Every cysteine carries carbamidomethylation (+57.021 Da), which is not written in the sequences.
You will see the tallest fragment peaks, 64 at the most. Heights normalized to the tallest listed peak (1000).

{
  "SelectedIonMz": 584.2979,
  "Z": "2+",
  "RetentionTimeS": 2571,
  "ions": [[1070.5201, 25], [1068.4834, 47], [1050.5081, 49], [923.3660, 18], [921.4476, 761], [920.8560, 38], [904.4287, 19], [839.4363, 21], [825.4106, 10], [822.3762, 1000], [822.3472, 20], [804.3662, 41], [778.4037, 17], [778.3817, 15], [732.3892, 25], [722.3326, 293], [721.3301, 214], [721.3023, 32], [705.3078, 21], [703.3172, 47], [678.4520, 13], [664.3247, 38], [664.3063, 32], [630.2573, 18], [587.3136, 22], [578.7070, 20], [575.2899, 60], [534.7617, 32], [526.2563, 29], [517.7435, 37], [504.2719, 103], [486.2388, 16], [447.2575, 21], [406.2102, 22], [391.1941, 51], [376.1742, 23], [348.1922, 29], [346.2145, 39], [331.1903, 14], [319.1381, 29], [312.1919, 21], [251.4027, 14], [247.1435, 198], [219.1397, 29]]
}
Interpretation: VFVTGCLSER
Confidence: almost certain
Modified residues: only the fixed ones
Formula: C50H82N14O16S
Calculated monoisotopic mass: 1166.5754 Da
Precursor mass error: +5.0 ppm
From protein: Ribosomal protein uS12 methylthiotransferase RimO (rimO, A5FA30)
Residues: 86-95
Species: Flavobacterium johnsoniae
Precursor neutral mass: 1166.581 Da
Stretches of unproven order: G5-C6, S8-R10
Labelled peaks: b2 (247.1435), b3 (346.2145), FVT internal (348.1922), y3 (391.1941), b4 (447.2575), y9++ (534.7617), p-H2O++ (575.2899), b6 (664.3063), y6-H2O (703.3172), y6 (721.3301), y7-H2O (804.3662), y7 (822.3762), y8-NH3 (904.4287), y8 (921.4476), y9-H2O (1050.5081)

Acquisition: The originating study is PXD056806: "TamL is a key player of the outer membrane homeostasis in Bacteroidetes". The sample is from Flavobacterium johnsoniae. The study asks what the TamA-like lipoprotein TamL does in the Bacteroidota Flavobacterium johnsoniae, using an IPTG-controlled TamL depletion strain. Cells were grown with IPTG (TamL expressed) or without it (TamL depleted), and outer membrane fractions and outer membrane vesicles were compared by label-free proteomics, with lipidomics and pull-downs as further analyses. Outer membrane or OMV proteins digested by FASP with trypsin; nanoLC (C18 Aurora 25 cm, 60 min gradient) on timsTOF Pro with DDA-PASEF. Recorded for this sample: medium: CYE medium. The proteins underwent trypsin digestion. MS used: timsTOF Pro.